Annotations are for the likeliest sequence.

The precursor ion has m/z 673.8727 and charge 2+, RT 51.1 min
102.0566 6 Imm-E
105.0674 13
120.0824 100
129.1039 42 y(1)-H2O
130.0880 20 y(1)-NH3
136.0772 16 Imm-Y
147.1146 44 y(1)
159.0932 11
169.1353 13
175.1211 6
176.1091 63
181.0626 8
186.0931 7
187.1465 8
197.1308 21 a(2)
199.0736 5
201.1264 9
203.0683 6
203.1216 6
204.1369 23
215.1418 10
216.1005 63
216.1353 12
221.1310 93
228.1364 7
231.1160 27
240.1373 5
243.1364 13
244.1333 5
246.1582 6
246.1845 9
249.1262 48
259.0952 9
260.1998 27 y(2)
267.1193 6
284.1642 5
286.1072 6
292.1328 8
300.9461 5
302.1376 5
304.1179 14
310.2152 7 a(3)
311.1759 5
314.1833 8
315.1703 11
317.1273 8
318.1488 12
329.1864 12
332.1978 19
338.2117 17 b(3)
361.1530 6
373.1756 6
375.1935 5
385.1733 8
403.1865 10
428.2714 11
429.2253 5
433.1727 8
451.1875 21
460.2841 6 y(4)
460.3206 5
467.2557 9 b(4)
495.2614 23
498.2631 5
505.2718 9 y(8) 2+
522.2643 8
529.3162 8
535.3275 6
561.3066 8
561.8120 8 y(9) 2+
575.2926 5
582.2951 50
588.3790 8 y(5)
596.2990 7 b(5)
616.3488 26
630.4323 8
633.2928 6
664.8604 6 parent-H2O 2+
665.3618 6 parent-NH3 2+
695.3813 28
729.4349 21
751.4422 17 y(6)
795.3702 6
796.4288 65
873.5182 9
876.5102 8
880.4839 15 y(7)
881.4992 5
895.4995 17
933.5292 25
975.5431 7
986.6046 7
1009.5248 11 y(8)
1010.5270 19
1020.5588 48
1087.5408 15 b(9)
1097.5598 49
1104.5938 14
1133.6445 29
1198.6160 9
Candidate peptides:
1. [Gln->pyro-Glu]-QLLEEYKAEIK (0.99)
PTMs: cyclisation to pyroglutamate on the N-terminus
Formula: C62H99N13O20
Precursor error: +13.3 ppm
Explained intensity: 20%
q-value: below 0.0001
From protein: DNA-binding protein (KIJ07_04650, A0ABS7V3P8)
Taxon: Leuconostoc gelidum
Precursor neutral mass: 1345.731 Da
Residues the ladder does not order: Q1-L2, A8-E9
Further peaks fit a co-eluting peptide: FTSDVTLSYQGK/2 at m/z 673.34, with y(2) 204.14, b(2) 249.13, y(3) 332.20, b(4) 451.19, y(4) 495.26, y(5) 582.30, y(6) 695.38, y(7) 796.43, y(8) 895.50, y(9) 1010.53, y(10) 1097.56, y(11) 1198.62

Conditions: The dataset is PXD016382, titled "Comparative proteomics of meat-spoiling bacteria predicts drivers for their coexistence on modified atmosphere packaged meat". Sample details: material: bacterial cells; medium: meat simulation medium; time: exponential growth phase. The protease used was trypsin. Data were collected with HCD fragmentation on Q Exactive HF-X.